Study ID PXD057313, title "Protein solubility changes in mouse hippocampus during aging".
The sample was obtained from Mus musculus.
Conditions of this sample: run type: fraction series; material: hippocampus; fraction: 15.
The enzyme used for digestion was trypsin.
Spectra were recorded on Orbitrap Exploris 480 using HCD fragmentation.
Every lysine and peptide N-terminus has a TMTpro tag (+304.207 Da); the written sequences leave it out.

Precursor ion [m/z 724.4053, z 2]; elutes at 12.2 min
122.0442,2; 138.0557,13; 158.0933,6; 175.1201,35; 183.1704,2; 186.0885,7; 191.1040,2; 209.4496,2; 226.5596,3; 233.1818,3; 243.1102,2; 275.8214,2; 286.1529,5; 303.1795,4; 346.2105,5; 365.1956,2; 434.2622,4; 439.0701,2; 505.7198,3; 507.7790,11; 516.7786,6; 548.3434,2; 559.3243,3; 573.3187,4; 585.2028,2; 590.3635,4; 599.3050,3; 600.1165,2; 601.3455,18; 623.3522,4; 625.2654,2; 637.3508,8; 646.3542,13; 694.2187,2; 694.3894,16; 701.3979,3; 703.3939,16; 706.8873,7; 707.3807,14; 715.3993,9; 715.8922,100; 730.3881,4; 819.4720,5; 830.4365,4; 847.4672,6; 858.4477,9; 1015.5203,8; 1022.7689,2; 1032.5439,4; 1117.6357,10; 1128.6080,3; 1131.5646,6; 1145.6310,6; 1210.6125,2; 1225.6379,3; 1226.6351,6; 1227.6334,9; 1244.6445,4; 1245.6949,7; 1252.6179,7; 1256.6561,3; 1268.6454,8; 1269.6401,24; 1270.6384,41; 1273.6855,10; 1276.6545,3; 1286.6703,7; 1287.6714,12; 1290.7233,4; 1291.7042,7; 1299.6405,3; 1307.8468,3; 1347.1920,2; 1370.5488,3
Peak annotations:
175.1201 → y1 +R
303.1795 → y2 +Q
601.3455 → y5 +GQL
730.3881 → y6 +E
858.4477 → y7 +Q
507.7790 → y8++ +R
434.2622 → b1 +E
590.3635 → b2 +R
847.4672 → b4 +QE
1032.5439 → b6 +GQ
516.7786 → b6++
1145.6310 → b7 +L
573.3187 → b7++
1273.6855 → b8 +Q
637.3508 → b8++
158.0933 → y1-NH3
286.1529 → y2-NH3
701.3979 → b3-NH3
830.4365 → b4-NH3
1015.5203 → b6-NH3
1128.6080 → b7-NH3
1256.6561 → b8-NH3
819.4720 → a4
1117.6357 → a7
1245.6949 → a8
715.3993 → precursor-H2O++
715.8922 → precursor-NH3++
186.0885 → internal-GQ
Match: ERQEGQLQR
Certainty: 99%
Modifications: only the fixed ones; Intensity explained: 52%; Bond coverage: 7 of 8; Protein's organism: Mus musculus